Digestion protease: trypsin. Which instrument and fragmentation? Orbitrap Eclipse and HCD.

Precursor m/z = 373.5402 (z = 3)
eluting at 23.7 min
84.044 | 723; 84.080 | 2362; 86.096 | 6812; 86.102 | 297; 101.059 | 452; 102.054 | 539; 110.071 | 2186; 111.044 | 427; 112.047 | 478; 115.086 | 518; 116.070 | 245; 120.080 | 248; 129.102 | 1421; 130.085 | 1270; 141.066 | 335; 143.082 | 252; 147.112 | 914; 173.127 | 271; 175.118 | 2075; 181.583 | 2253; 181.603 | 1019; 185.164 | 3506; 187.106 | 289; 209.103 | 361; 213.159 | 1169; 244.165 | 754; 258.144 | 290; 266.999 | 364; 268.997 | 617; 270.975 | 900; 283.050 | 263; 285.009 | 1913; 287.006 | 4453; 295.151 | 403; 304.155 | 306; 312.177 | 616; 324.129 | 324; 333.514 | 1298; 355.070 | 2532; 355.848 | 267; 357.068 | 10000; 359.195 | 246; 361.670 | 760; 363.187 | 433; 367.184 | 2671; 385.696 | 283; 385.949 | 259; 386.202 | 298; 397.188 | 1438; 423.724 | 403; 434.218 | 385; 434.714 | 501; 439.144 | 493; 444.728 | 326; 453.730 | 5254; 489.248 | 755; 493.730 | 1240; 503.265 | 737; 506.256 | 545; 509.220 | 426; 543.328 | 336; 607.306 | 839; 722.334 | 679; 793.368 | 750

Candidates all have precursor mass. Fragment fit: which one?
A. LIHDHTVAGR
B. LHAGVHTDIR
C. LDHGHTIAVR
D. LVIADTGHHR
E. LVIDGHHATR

Candidate D. Matched ions (b and y): 2 for A, 2 for B, 2 for C, 12 for D and 6 for E.

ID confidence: secure
Peak identities: 86.096 [imm(L/I)] | 110.071 [imm(H)] | 175.118 [y1] | 185.164 [a2] | 213.159 [b2] | 295.151 [y2-NH3] | 304.155 [y5++] | 312.177 [y2] | 361.670 [y6++] | 397.188 [y7++] | 444.728 [y8-H2O++] | 453.730 [y8++] | 503.265 [y9++] | 506.256 [y4] | 607.306 [y5] | 722.334 [y6] | 793.368 [y7]